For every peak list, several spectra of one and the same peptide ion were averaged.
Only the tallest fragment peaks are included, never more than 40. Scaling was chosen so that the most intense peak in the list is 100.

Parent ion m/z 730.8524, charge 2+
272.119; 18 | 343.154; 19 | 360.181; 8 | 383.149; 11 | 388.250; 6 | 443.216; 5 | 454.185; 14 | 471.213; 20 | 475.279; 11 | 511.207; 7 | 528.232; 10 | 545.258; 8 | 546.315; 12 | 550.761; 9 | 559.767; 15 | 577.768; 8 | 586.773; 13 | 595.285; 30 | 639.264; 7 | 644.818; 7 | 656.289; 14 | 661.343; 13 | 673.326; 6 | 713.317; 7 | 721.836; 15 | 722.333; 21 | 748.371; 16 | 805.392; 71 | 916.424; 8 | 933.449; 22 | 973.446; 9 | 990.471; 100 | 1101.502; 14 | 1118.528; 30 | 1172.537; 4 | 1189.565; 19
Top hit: N[+0.9840]GVAQGQGSDASQLK 0.99
Molecular formula: C58H97N19O25
Monoisotopic mass: 1459.6903 Da
Matched intensity: 94%
Bond coverage: 12 of 14
Peak labels:
272.119; 18 b3 | 343.154; 19 b4 | 360.181; 8 n/a | 383.149; 11 n/a | 388.250; 6 y3 | 443.216; 5 a5 | 454.185; 14 b5-NH3 | 471.213; 20 b5 | 475.279; 11 y4 | 511.207; 7 b6-NH3 | 528.232; 10 b6 | 545.258; 8 n/a | 546.315; 12 y5 | 550.761; 9 y11-H2O^2 | 559.767; 15 y11^2 | 577.768; 8 n/a | 586.773; 13 y12-NH3^2 | 595.285; 30 y12^2 | 639.264; 7 b7-NH3 | 644.818; 7 y13^2 | 656.289; 14 b7 | 661.343; 13 y6 | 673.326; 6 y14^2 | 713.317; 7 b8 | 721.836; 15 precursor-H2O^2 | 722.333; 21 precursor-NH3^2 | 748.371; 16 y7 | 805.392; 71 y8 | 916.424; 8 y9-NH3 | 933.449; 22 y9 | 973.446; 9 y10-NH3 | 990.471; 100 y10 | 1101.502; 14 y11-NH3 | 1118.528; 30 y11 | 1172.537; 4 y12-NH3 | 1189.565; 19 y12

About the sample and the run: Organism of origin: Zea mays. How were the ions fragmented? By CID.